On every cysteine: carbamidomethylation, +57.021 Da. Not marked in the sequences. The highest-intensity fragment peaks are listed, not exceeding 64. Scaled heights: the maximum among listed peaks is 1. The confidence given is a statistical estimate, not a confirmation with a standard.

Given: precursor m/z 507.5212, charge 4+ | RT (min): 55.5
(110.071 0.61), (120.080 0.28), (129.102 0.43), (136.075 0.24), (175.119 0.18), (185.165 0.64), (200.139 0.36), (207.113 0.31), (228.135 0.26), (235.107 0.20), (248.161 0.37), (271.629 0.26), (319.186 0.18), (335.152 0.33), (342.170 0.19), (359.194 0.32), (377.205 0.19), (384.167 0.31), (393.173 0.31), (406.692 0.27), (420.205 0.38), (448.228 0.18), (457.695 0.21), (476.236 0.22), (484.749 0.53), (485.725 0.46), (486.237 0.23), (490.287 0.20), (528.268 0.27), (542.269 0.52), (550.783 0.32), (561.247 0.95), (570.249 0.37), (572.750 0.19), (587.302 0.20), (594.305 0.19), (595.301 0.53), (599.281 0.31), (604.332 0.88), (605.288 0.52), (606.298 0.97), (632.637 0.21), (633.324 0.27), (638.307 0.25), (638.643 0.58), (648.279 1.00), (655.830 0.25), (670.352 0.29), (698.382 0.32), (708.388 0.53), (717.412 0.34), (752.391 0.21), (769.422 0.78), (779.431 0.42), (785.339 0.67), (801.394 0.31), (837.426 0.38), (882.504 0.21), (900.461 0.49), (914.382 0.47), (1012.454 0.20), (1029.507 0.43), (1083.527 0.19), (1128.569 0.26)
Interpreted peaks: 606.298 (b12++), 604.332 (y5+), 110.071 (imm H), 542.269 (b11++), 485.725 (b10++), 129.102 (y1-H2O+), 420.205 (b9++), 248.161 (y2+), 200.139 (b2+), 717.412 (y6+), 359.194 (y3-H2O+), 655.830 (b13++), 490.287 (y4+), 587.302 (y5-NH3+), 1083.527 (b11+), 377.205 (y3+)
Ranked matches:
- AKTEGSAGHMIQVLNLETK	0.99
Chemical formula: C86H147N25O29S | Precursor error: +2.0 ppm | Intensity explained: 28% | Bonds covered: 10 of 18 | Protein match: Clathrin heavy chain (TGME49_290950, S8G8J0) | Residues whose order the peaks leave open: A1-K2, T3-H9, T18-K19
Probably co-isolated: LVDRVDALMVEHSPECR, charge 4, m/z 507.25; its peaks: 175.119 (y1+), 335.152 (y2+), 561.247 (y4+), 648.279 (y5+), 698.382 (b6+), 769.422 (b7+), 785.339 (y6+), 882.504 (b8+), 914.382 (y7+)

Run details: The sample was prepared from Toxoplasma gondii ME49. The protein sample was treated with trypsin for digestion. Instrument of acquisition: Orbitrap Eclipse.